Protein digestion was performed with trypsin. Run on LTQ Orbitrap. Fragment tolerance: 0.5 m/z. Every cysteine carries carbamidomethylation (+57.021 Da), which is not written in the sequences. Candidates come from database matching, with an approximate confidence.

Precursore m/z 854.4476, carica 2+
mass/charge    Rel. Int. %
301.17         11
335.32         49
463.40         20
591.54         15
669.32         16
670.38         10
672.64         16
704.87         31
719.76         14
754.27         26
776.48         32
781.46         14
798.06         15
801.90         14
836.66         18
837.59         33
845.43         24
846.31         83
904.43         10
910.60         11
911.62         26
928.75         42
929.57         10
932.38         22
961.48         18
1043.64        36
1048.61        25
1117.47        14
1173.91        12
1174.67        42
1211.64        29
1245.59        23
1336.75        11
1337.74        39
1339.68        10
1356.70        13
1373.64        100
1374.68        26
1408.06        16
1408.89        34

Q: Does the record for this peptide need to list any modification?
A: Yes (a heavy SILAC label on R16).

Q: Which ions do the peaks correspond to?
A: y3 +PGR(+6) 335.32 | y4 +Q 463.40 | y5 +Q 591.54 | y7 +GQ 776.48 | y8 +Q 904.43 | y9 +G 961.48 | y10 +S 1048.61 | y11 +Y 1211.64 | y12 +Q 1339.68 | b9 932.38 | b11 +GQ 1117.47 | b12 +Q 1245.59 | b13 +Q 1373.64 | b13-NH3 1356.70 | prec-H2O++ 845.43 | prec-NH3++ 846.31 | b13 M+1 1374.68

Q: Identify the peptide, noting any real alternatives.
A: VAVVQYSGQGQQQPGR(+6) (99%)